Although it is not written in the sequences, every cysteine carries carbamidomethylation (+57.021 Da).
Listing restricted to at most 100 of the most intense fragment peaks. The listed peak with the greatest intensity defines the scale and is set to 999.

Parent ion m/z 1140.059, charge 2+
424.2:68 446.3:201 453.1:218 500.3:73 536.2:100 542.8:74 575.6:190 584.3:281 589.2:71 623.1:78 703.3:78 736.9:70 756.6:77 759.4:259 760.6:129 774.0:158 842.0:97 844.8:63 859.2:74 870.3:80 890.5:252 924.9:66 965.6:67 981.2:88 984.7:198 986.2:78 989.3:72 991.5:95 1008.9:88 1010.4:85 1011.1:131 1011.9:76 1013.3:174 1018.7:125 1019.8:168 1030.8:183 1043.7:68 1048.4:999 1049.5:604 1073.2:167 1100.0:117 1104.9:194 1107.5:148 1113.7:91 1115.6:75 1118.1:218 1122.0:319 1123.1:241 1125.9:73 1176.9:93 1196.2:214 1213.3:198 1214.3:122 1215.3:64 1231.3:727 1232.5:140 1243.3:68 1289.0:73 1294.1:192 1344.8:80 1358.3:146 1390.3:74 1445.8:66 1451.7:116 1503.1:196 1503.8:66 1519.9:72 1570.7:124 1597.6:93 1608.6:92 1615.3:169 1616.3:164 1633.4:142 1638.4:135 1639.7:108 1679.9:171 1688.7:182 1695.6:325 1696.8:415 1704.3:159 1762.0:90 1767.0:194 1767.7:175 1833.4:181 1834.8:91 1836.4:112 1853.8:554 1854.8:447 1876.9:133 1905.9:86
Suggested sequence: AVAAISAGNDDFVGTMIAEAIDK
Confidence: 99%
Modified residues: none
Elemental formula: C98H159N25O35S
Theoretical neutral mass: 2278.1151 Da
Intensity explained: 40%
Bonds covered: 9 of 22
Precursor neutral mass: 2278.103 Da
Residues the ladder does not order: A1-I5, G8-D10, D11-V13, I17-E19, A20-K23
Fragment annotation: y4 446.3; y7 759.4; y8 890.5; y9 991.5; y10 1048.4; y16 1695.6; y17 1767.0; y18 1853.8; b7 584.3; b10 870.3; b13 1231.3; b8-H2O 623.1; b12-NH3 1115.6; b16-NH3 1503.8; a20 1876.9; y10 isotope 1049.5; b13 isotope 1232.5; y16 isotope 1696.8; y18 isotope 1854.8

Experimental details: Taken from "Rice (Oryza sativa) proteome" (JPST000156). Sample origin: Oryza sativa. Experimental condition: material: undifferentiated cultured cells; extract: tryptic digest; fraction: IEF fraction 1. Peptides were generated by digestion with trypsin. Instrument used: LTQ Orbitrap. The fragment scans are low resolution (about ±0.5 m/z).